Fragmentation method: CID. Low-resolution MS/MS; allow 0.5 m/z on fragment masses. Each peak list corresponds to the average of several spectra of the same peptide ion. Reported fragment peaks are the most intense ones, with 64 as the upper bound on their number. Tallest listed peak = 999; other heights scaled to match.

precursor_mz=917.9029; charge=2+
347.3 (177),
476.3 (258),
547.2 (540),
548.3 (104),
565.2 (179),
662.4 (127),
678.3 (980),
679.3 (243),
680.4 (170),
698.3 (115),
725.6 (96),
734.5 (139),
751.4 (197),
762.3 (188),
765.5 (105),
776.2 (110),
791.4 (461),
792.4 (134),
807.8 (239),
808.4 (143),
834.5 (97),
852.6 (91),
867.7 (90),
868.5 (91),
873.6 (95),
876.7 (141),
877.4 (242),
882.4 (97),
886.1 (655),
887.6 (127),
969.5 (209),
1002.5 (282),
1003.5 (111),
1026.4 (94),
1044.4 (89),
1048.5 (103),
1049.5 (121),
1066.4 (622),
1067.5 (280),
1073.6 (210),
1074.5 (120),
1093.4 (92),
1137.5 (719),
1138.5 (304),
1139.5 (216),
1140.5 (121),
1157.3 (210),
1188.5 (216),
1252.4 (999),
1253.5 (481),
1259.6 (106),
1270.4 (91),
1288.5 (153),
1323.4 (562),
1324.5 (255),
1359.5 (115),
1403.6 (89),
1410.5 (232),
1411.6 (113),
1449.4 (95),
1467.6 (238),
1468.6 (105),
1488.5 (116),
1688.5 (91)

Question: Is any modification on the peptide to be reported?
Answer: Yes, list oxidation on M9.

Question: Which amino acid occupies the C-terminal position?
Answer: K, that is, lysine.

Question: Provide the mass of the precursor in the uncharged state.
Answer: 1833.791 Da, from (m/z − 1.00728) × 2.

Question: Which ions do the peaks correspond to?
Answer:
| m/z | ion |
|---|---|
| 347.3 | y3 +AEK |
| 476.3 | y4 +E |
| 547.2 | y5 +A |
| 678.3 | y6 +M |
| 791.4 | y7 +I |
| 1066.4 | y9 +M[Oxidation]Q |
| 1137.5 | y10 +A |
| 1252.4 | y11 +D |
| 1323.4 | y12 +A |
| 662.4 | y12^2 |
| 1410.5 | y13 +S |
| 1467.6 | y14 +G |
| 734.5 | y14^2 |
| 807.8 | y15^2 +F |
| 698.3 | b7 |
| 1044.4 | b10 +AM[Oxidation]Q |
| 1157.3 | b11 +I |
| 1288.5 | b12 +M |
| 1359.5 | b13 +A |
| 1488.5 | b14 +E |
| 1688.5 | b16 +AE |
| 1048.5 | y9-18 |
| 565.2 | b6-18 |
| 1026.4 | b10-18 |
| 1270.4 | b12-18 |
| 548.3 | y5+i |
| 679.3 | y6+i |
| 792.4 | y7+i |
| 1067.5 | y9+i |
| 1138.5 | y10+i |
| 1253.5 | y11+i |
| 1324.5 | y12+i |
| 1411.6 | y13+i |
| 1468.6 | y14+i |

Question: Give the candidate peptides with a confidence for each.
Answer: YGFGSADAM[Oxidation]QIMAEAEK, probability 0.99

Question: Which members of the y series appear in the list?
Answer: y3, y4, y5, y6, y7, y9, y10, y11, y12, y13, y14 and y15.